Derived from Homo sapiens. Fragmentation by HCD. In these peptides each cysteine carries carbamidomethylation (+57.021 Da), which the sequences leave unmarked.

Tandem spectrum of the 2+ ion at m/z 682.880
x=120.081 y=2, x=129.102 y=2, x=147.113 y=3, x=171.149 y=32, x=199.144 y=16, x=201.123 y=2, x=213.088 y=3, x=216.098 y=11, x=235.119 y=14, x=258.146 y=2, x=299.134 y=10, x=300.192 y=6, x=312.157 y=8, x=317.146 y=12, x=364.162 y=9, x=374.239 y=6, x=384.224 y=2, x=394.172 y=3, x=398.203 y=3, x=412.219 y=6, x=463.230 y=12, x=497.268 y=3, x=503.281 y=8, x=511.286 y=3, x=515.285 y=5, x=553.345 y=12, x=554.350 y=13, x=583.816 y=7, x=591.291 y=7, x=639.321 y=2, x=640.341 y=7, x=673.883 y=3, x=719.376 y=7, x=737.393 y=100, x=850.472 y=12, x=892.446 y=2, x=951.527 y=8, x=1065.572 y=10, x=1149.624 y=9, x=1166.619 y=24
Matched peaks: y1 147.113 | y3 374.239 | y4 503.281 | y5 640.341 | y6 737.393 | y7 850.472 | y8 951.527 | y9 1065.572 | y10 1166.619 | y10 2+ 583.816 | b2 199.144 | b3 300.192 | b5 515.285 | y1-H2O 129.102 | y2-NH3 258.146 | y6-H2O 719.376 | b5-H2O 497.268 | a2 171.149 | prec-H2O 2+ 673.883 | VT internal 201.123 | TN internal 216.098 | PH internal 235.119 | TNT-H2O internal 299.134 | TNT internal 317.146 | PHE internal 364.162 | PHEV internal 463.230 | PHEVQ internal 591.291
Peptide call: VVTNTIPHEVQK
Confidence: near certain, 99%
Share of listed intensity explained: 83%
Bonds covered: 9 of 11
Protein match: Phosphoribosyl pyrophosphate synthase-associated protein 2 (PRPSAP2, O60256)
Residues: 319-330
Protein's organism: Homo sapiens